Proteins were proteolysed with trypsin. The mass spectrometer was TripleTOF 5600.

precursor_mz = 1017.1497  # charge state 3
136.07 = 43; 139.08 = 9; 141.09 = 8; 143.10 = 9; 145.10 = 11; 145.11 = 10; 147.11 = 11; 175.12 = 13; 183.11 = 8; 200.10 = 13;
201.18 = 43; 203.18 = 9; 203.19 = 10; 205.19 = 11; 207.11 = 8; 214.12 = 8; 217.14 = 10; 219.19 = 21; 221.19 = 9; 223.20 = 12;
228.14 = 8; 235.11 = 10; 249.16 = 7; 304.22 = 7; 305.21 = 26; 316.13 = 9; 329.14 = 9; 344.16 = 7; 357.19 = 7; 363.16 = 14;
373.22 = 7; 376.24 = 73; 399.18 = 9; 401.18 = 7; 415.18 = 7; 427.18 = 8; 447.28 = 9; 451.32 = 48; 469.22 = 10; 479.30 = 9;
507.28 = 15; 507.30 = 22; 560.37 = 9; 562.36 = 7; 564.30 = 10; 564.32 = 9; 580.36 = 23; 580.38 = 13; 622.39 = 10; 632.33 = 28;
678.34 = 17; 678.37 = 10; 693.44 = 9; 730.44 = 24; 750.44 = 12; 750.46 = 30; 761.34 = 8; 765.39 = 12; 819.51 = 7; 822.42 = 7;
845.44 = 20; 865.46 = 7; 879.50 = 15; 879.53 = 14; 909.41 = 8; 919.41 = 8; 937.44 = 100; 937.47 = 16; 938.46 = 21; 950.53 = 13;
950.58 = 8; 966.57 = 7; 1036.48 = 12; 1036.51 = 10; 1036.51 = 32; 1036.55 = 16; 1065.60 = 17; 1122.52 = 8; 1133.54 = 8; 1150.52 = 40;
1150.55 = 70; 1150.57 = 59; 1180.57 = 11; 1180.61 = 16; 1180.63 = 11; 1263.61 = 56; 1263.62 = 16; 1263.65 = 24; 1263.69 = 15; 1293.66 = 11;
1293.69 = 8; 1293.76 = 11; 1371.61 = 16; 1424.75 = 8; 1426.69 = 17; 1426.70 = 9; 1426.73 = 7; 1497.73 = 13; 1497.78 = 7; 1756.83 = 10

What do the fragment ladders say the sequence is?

In neutral form, the 3+ precursor at m/z 1017.1497 has a mass of 3048.427 Da.

y series | from C-terminus | start H2O + H+ (19.018):
y1 451.32: +432.30 = K(+304.21)
y2 580.36: +129.04 = E
y3 693.44: +113.08 = L/I
y4 750.46: +57.02 = G
y5 879.50: +129.04 = E
y6 950.53: +71.03 = A
y 1293.69: +343.16 = a gap of unknown composition
y 1424.75: +131.06 = M
What is left from the last y ion to MH+: 1624.68 = a gap of unknown composition

From a start of one proton (1.007), the b ions read from the N-terminal end:
b1 376.24: +375.23 = A with the terminal +304.21
b2 507.30: +131.06 = M
b4 678.37: +171.07 = perhaps G + N (order unknown)
b5 765.39: +87.02 = S
b6 822.42: +57.03 = G
b7 937.44: +115.02 = D
b8 1036.51: +99.07 = V
b9 1150.55: +114.04 = N
b10 1263.62: +113.07 = L/I
b11 1426.69: +163.07 = Y
b12 1497.73: +71.04 = A
b14 1756.83: +259.10 = perhaps C(+57.02) + V, or M + Q (order unknown)

Across the two ladders, b 1497.73 to the complement of y 1424.75: 127.96 = Q

Sequence with mass gaps: (itraq8)-AM<gap 171.07>SGDVNLYAQM<gap 343.16>AEGLEK(itraq8). Each L may be isoleucine.

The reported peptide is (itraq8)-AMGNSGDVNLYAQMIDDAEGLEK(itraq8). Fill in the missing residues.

The gap of 171.07 is GN, calculated 171.064.
The gap of 343.16 is IDD, calculated 343.138.
Calculated mass 3048.499 Da; observed 3048.427 Da.

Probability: 99%
Peaks accounted for: 136.07 (Y immonium); 207.11 (int. YA-28); 235.11 (int. YA); 305.21 (whole tag); 376.24 (b_1); 415.18 (int. IDDA); 451.32 (y_1); 479.30 (a_2); 507.30 (b_2); 562.36 (y_2-18); 580.36 (y_2); 678.37 (b_4); 693.44 (y_3); 750.46 (y_4); 765.39 (b_5); 822.42 (b_6); 879.50 (y_5); 919.41 (b_7-18); 937.44 (b_7); 950.53 (y_6); 1036.51 (b_8); 1133.54 (b_9-17); 1150.55 (b_9); 1180.61 (y_8); 1263.61 (y_21-17(2+)); 1263.62 (b_10); 1293.69 (y_9); 1424.75 (y_10); 1426.69 (b_11); 1497.73 (b_12); 1756.83 (b_14)